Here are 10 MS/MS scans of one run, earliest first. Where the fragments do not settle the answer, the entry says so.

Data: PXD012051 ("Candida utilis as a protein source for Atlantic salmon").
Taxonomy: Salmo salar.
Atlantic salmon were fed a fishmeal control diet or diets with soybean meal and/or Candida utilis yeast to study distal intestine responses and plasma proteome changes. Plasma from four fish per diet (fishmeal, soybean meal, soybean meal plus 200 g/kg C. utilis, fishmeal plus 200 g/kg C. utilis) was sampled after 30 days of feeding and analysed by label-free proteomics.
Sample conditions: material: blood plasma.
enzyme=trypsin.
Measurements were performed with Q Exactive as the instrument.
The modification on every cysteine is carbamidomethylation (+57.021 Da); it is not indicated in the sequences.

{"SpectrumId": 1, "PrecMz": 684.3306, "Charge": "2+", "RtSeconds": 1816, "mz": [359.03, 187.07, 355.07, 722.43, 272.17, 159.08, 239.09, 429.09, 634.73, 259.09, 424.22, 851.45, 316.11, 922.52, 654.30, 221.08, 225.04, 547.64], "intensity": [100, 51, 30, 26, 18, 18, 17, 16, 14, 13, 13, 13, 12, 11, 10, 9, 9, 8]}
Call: DAEEAEGIKNYK selected as M+1 (confidence 99%)
Elemental formula: C58H91N15O23
Cleavages seen: 6 of 11
Organism: Salmo salar
Identified fragments: 424.22 = y3; 722.43 = y6; 851.45 = y7; 922.52 = y8; 187.07 = b2; 316.11 = b3; 159.08 = a2

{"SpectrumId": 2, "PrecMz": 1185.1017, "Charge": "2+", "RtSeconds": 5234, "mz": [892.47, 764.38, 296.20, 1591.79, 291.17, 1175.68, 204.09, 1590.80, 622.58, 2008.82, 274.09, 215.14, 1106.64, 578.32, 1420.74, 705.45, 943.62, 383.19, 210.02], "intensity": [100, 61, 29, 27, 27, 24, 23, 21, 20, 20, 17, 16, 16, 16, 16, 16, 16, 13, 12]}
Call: LTVAEYTGDAGDALVKGESSLGSK selected as M+1 (confidence 90%)
Elemental formula: C101H166N26O39
Cleavages seen: 7 of 23
Organism: Salmo salar
Identified fragments: 291.17 = y3; 578.32 = y6; 764.38 = y8; 892.47 = y9; 1175.68 = y12; 1590.80 = y17; 215.14 = b2; 296.20 = b3-H2O

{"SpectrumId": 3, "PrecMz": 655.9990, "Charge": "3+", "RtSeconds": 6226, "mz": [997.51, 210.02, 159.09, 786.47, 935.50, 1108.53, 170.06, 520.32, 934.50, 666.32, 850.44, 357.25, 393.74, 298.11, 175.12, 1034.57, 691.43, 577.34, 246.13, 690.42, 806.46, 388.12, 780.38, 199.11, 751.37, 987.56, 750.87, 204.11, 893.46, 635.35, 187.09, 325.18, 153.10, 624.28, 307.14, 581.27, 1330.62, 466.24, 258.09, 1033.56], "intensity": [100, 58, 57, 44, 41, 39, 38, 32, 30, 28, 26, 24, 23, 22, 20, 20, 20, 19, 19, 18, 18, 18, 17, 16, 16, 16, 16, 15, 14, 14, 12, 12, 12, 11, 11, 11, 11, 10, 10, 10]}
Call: CIPNLSEYPEAIGYPIK selected as M+2 (confidence 85%) or CIPN(deam)LSEYPEAIGYPIK selected as M+1 (confidence 5%)
The extra dalton could be deamidation or an isotope peak.
Elemental formula: C90H138N20O27S
Cleavages seen: 5 of 16
Organism: Salmo salar
Identified fragments, taking the likeliest candidate: 357.25 = y3; 520.32 = y4; 577.34 = y5; 690.42 = y6; 987.56 = y9; 893.46 = y16-H2O^2+; 581.27 = b5-NH3; 246.13 = a2; 691.43 = y6 isotope

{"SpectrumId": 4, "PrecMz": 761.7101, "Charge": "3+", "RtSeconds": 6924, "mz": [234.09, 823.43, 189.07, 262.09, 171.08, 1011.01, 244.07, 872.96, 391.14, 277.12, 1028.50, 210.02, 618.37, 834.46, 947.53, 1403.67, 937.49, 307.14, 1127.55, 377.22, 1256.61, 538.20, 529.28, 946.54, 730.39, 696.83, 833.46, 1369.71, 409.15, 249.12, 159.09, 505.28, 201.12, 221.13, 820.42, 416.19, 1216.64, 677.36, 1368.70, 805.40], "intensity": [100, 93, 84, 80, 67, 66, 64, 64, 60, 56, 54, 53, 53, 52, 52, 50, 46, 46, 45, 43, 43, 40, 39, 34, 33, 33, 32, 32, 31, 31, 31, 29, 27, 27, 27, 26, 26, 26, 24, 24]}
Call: CTFEVWSRPWLSDIQMVK selected as M+1 (confidence 99%)
Elemental formula: C104H156N26O28S2
Cleavages seen: 10 of 17
Organism: Salmo salar
Identified fragments: 377.22 = y3; 505.28 = y4; 618.37 = y5; 820.42 = y7; 1216.64 = y10; 730.39 = y12^2+; 823.43 = y13^2+; 872.96 = y14^2+; 937.49 = y15^2+; 1011.01 = y16^2+; 262.09 = b2; 409.15 = b3; 538.20 = b4; 244.07 = b2-H2O; 391.14 = b3-H2O; 234.09 = a2; 201.12 = internal-LS; 221.13 = internal-TF-CO; 249.12 = internal-TF; 277.12 = internal-FE; 159.09 = immonium W

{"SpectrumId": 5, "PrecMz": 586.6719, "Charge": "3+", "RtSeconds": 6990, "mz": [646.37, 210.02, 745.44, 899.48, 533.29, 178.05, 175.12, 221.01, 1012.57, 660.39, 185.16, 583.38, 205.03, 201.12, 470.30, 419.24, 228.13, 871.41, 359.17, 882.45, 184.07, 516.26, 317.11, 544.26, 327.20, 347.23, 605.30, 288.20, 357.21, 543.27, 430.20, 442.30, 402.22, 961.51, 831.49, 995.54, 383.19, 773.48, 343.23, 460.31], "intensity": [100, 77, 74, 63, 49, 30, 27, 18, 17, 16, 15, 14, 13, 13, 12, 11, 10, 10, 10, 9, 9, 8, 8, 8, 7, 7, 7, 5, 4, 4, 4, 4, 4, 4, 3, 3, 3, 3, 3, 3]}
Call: KLDILSNDLVINMLR selected as M+1 (confidence 99%)
Elemental formula: C77H137N21O23S
Cleavages seen: 10 of 14
Organism: Salmo salar
Identified fragments: 175.12 = y1; 288.20 = y2; 419.24 = y3; 533.29 = y4; 646.37 = y5; 745.44 = y6; 357.21 = b3; 470.30 = b4; 583.38 = b5; 899.48 = b8; 1012.57 = b9; 402.22 = y3-NH3; 516.26 = y4-NH3; 882.45 = b8-NH3; 995.54 = b9-NH3; 442.30 = a4; 201.12 = internal-LS; 228.13 = internal-IN; 317.11 = internal-SND; 327.20 = internal-VIN; 359.17 = internal-INM; 430.20 = internal-LSND

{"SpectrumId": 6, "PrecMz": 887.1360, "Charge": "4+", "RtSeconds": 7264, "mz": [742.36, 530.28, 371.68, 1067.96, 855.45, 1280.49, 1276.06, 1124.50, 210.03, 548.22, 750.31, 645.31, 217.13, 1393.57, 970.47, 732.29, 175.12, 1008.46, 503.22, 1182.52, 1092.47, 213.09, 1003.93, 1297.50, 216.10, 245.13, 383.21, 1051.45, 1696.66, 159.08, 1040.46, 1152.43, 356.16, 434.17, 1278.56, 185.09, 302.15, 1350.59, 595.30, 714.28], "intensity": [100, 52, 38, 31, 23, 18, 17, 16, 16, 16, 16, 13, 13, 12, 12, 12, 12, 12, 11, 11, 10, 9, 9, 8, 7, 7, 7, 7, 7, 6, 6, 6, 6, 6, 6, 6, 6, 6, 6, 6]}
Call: TGGTGFGGDPFGMDLGAFMRENDEDDIPDFHAR selected as M+1 (confidence 90%)
Elemental formula: C152H218N42O53S2
Cleavages seen: 15 of 32
Organism: Salmo salar
Identified fragments: 175.12 = y1; 383.21 = y3; 530.28 = y4; 645.31 = y5; 742.36 = y6; 371.68 = y6^2+; 855.45 = y7; 970.47 = y8; 1003.93 = y16^2+; 1067.96 = y18^2+; 1124.50 = y19^2+; 1276.06 = y22^2+; 159.08 = b2; 216.10 = b3; 750.31 = b9; 1051.45 = b12; 356.16 = b5-H2O; 503.22 = b6-H2O; 732.29 = b9-H2O; 1393.57 = b27-NH3^2+; 185.09 = internal-DP-CO; 213.09 = internal-DP; 217.13 = internal-PF-CO; 245.13 = internal-PF; 302.15 = internal-PFG; 548.22 = internal-PFGMD

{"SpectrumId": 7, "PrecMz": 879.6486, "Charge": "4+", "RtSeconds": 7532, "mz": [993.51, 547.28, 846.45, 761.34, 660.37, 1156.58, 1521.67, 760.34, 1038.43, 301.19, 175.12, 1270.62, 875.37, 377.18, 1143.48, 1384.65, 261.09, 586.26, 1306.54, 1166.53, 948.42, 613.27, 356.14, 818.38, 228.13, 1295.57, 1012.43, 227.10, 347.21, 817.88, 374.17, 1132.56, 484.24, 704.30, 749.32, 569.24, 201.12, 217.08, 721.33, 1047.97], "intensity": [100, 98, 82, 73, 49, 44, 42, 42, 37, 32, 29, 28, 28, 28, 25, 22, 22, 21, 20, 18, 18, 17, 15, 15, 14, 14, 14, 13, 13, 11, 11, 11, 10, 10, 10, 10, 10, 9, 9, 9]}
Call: SEGLMLHEDMYLSLMELPEEKYDFGMYSR selected as M+2 (confidence 99%)
Elemental formula: C155H233N35O50S4
Cleavages seen: 14 of 28
Organism: Salmo salar
Identified fragments: 175.12 = y1; 613.27 = y5; 760.34 = y6; 875.37 = y7; 1038.43 = y8; 1166.53 = y9; 1295.57 = y10; 1521.67 = y12; 761.34 = y12^2+; 817.88 = y13^2+; 1047.97 = y17^2+; 217.08 = b2; 1012.43 = b9; 1143.48 = b10; 1306.54 = b11; 704.30 = y11-NH3^2+; 356.14 = internal-PEE; 374.17 = internal-LME; 484.24 = internal-PEEK; 818.38 = y13^2+ isotope

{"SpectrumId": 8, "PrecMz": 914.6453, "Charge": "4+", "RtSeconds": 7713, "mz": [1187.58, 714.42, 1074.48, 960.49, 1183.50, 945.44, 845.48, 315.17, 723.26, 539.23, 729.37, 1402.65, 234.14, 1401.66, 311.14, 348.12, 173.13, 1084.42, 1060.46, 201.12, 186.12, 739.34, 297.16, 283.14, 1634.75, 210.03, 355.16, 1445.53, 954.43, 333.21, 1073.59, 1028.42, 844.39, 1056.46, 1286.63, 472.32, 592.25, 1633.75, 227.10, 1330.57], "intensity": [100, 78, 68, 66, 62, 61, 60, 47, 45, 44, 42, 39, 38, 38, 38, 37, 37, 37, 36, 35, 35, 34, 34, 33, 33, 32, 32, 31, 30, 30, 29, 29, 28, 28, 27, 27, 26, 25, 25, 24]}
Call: MPQASFQ(deam)EM(ox)GGMVDKIVATVAPCCSGDMVTCMK selected as M+2 (confidence 20%) or MPQASFQEM(ox)GGMVDKIVATVAPCCSGDMVTCMK selected as M+3 (confidence 15%) or MPQ(deam)ASFQEM(ox)GGMVDKIVATVAPCCSGDMVTCMK selected as M+2 (confidence 10%) or MPQASFQEMGGM(ox)VDKIVATVAPCCSGDMVTCMK selected as M+3 (confidence 10%)
Identified fragments, taking the likeliest candidate: 539.23 = y4; 1028.42 = y9; 1445.53 = y12; 723.26 = y12^2+; 311.14 = y5-NH3^2+

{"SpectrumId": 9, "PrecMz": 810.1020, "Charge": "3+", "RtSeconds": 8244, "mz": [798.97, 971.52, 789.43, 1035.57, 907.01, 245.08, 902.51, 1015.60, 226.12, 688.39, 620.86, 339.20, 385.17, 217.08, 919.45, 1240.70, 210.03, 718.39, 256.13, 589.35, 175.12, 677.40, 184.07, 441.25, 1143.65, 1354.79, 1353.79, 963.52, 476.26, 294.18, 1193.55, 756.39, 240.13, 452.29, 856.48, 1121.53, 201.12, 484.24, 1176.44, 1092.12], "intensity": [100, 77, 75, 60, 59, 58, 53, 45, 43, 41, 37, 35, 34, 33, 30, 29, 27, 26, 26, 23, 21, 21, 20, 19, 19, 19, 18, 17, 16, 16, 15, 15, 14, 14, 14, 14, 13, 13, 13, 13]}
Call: DELKETDSRIPQLIAEIMGLR selected as M+1 (confidence 99%)
Elemental formula: C104H179N29O35S
Cleavages seen: 16 of 20
Organism: Salmo salar
Identified fragments: 175.12 = y1; 476.26 = y4; 589.35 = y5; 718.39 = y6; 789.43 = y7; 902.51 = y8; 1015.60 = y9; 1143.65 = y10; 1240.70 = y11; 620.86 = y11^2+; 1353.79 = y12; 677.40 = y12^2+; 798.97 = y14^2+; 856.48 = y15^2+; 907.01 = y16^2+; 971.52 = y17^2+; 1035.57 = y18^2+; 1092.12 = y19^2+; 245.08 = b2; 217.08 = a2; 226.12 = internal-PQ; 339.20 = internal-IPQ; 452.29 = internal-IPQL; 1354.79 = y12 isotope

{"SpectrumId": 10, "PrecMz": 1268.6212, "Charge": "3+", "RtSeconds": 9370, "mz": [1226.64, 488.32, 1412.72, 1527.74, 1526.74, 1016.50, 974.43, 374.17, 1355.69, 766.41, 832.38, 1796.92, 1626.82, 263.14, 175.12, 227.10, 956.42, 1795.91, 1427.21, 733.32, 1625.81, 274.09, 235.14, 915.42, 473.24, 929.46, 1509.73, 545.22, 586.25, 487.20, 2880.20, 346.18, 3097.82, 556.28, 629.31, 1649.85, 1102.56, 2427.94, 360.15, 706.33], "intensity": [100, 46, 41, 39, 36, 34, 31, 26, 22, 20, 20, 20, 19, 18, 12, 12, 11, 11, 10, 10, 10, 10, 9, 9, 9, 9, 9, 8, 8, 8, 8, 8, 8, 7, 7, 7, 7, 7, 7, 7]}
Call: YVYTATSGMPDFPEFVTVGLVNGEPISYYDSIIR selected as M+3 (confidence 70%) or YVYTATSGMPDFPEFVTVGLVN(deam)GEPISYYDSIIR selected as M+2 (confidence 20%)
The extra dalton could be deamidation or an isotope peak.
Identified fragments, taking the likeliest candidate: 175.12 = y1; 488.32 = y4; 766.41 = y6; 929.46 = y7; 1016.50 = y8; 1226.64 = y10; 1355.69 = y11; 1412.72 = y12; 1526.74 = y13; 1625.81 = y14; 1795.91 = y16; 263.14 = b2; 974.43 = b9; 1509.73 = y13-NH3; 956.42 = b9-H2O; 235.14 = a2; 227.10 = internal-PE; 360.15 = internal-PDF; 374.17 = internal-FPE; 473.24 = internal-PEFV; 586.25 = internal-PDFPE; 733.32 = internal-PDFPEF; 1527.74 = y13 isotope; 1626.82 = y14 isotope; 1796.92 = y16 isotope